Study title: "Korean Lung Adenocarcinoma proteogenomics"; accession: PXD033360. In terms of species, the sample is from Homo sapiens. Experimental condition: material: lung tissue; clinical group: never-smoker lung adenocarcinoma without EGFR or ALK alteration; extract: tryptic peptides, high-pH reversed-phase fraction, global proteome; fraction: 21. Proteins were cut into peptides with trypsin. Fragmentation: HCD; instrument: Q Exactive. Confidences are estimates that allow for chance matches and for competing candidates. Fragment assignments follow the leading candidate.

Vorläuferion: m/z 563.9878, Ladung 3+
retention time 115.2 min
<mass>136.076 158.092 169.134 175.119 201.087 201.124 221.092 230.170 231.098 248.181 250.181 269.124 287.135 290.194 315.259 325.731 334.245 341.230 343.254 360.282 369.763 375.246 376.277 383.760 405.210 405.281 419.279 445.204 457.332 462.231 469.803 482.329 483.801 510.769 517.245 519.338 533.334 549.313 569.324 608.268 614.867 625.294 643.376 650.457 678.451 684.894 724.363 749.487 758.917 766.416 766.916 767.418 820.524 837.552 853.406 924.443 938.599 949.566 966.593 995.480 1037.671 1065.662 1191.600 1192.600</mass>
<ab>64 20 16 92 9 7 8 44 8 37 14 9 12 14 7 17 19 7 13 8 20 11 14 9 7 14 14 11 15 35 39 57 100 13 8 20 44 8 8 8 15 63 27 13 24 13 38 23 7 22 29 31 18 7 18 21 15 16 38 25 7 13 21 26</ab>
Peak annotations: [(175.119, "y1"), (405.210, "y3"), (462.231, "y4"), (625.294, "y5"), (724.363, "y6"), (853.406, "y7"), (924.443, "y8"), (995.480, "y9"), (1191.600, "y11"), (343.254, "b1"), (250.181, "b2++"), (383.760, "b5++"), (837.552, "b6"), (419.279, "b6++"), (966.593, "b7"), (483.801, "b7++"), (1065.662, "b8"), (533.334, "b8++"), (614.867, "b9++"), (643.376, "b10++"), (158.092, "y1-NH3"), (287.135, "y2-NH3"), (445.204, "y4-NH3"), (608.268, "y5-NH3"), (482.329, "b2-NH3"), (290.194, "b3-NH3++"), (678.451, "b4-NH3"), (749.487, "b5-NH3"), (375.246, "b5-NH3++"), (820.524, "b6-NH3"), (949.566, "b7-NH3"), (684.894, "b11-H2O++"), (315.259, "a1"), (938.599, "a7"), (1037.671, "a8"), (201.087, "internal AE"), (221.092, "internal YG"), (231.098, "internal TE"), (136.076, "immonium Y"), (230.170, "cleaved tag"), (1192.600, "y11 13C")]
Match: (tmt)-LRPVAAEVYGTER (prob. 0.99)
Modified residues: a TMT 6/10/11-plex tag on the N-terminus | Formula: C72[13C]4H125N20[15N]O22 | Theoretical neutral mass: 1688.9413 Da | Matched intensity: 73% | Bonds covered: 10 of 12 | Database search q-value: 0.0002 | Protein: Lactotransferrin (LTF, P02788) | Species: Homo sapiens | Stretches of unproven order: P3-V4, T11-E12